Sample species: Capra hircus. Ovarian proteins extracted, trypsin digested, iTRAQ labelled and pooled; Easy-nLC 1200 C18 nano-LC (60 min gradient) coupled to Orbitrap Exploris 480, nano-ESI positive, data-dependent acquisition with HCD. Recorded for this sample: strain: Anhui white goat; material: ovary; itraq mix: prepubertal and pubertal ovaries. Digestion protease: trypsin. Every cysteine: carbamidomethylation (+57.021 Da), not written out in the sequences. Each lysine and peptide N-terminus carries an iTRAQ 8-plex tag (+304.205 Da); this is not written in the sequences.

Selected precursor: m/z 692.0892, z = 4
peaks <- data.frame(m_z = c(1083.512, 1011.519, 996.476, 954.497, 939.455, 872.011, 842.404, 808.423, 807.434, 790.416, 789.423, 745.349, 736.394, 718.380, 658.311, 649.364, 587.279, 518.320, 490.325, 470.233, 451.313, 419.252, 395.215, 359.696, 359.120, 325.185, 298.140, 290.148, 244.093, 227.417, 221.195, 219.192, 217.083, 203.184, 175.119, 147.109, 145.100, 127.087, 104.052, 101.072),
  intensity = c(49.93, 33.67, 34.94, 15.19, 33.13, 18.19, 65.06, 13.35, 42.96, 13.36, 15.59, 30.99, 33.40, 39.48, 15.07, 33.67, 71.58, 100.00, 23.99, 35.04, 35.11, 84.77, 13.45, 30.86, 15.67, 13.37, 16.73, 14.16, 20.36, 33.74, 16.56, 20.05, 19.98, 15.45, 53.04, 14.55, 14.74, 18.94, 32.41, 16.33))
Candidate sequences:
1. NVMSAFGLTDDQVSGPPSAPAEDR [99%]
Modifications: only the fixed ones
Formula: C110[13C]7H185N32[15N]O42S
Calculated monoisotopic mass: 2764.3281 Da
Protein: Trafficking from ER to golgi regulator (TFG, A0A452E1E7)
Taxon: Capra hircus
Neutral mass: 2764.328 Da
Order taken from the database: L8-V13, P20-E22
Peak labels: imm. Q 101.07; imm. M 104.05; y1 175.12; internal-TD 217.08; internal-DQ 244.09; y2 290.15; internal-PAE 298.14; internal-DDQ 359.12; b1 419.25; y9²⁺ 470.23; a2 490.33; b2 518.32; y5 587.28; b3 649.36; y6 658.31; b4-H2O 718.38; b4 736.39; y7 745.35; b5-H2O 789.42; b5-NH3 790.42; b5 807.43; y8 842.40; y9 939.46; b6 954.50; y10 996.48; b7 1011.52; y11 1083.51